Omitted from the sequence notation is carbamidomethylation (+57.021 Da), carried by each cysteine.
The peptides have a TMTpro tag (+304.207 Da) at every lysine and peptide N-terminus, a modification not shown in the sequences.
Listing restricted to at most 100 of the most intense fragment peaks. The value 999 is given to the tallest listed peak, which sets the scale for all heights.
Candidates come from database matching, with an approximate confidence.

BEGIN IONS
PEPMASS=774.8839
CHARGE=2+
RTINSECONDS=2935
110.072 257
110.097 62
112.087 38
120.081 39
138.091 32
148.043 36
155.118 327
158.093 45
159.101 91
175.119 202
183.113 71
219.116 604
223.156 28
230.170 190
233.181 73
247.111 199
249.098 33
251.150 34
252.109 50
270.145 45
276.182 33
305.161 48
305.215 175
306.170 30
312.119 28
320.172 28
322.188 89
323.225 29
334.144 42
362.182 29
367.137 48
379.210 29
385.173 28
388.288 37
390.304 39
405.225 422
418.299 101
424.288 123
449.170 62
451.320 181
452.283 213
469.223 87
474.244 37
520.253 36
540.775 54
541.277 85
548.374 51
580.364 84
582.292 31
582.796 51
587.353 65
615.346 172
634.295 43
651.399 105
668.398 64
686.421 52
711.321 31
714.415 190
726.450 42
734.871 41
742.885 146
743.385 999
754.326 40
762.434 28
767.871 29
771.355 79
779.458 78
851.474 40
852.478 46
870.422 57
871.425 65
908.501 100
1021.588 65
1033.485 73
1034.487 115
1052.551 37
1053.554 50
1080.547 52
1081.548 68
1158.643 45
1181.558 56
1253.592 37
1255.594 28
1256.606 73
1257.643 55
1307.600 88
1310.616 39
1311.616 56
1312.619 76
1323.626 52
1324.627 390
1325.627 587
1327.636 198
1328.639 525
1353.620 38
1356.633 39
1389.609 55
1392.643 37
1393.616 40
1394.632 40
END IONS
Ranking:
  FYVHNDM[+15.9949]FR (99%)
Modified residues: oxidation on M7
Formula: C65[13C]7H102N16[15N]2O18S
Calculated mass: 1547.7516 Da
Precursor mass error: +1.1 ppm
Share of listed intensity explained: 29%
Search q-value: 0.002
Taxon: Homo sapiens
Measured neutral mass: 1547.753 Da
Stretches of unproven order: N5-D6
Identified fragments: 110.072 -> Imm-H, 112.087 -> Imm-R-NH3, 120.081 -> Imm-F, 158.093 -> y1-NH3, 175.119 -> y1, 305.161 -> y2-NH3, 305.215 -> intact tag, 322.188 -> y2, 405.225 -> y3-CH4SO, 424.288 -> a1, 452.283 -> b1, 469.223 -> y3, 520.253 -> y4-CH4SO, 540.775 -> b6++, 587.353 -> a2, 615.346 -> b2, 634.295 -> y5-CH4SO, 686.421 -> a3, 714.415 -> b3, 742.885 -> precursor-CH4SO++, 771.355 -> y6-CH4SO, 851.474 -> b4, 870.422 -> y7-CH4SO, 1033.485 -> y8-CH4SO, 1052.551 -> a6, 1080.547 -> b6, 1081.548 -> b6 13C, 1356.633 -> b8-H2O

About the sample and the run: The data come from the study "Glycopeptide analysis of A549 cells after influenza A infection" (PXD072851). Experimental condition: organism: Homo sapiens; influenza A virus; strain: A549; material: cells; fraction: F14. The digest was prepared with trypsin. Fragmentation by HCD.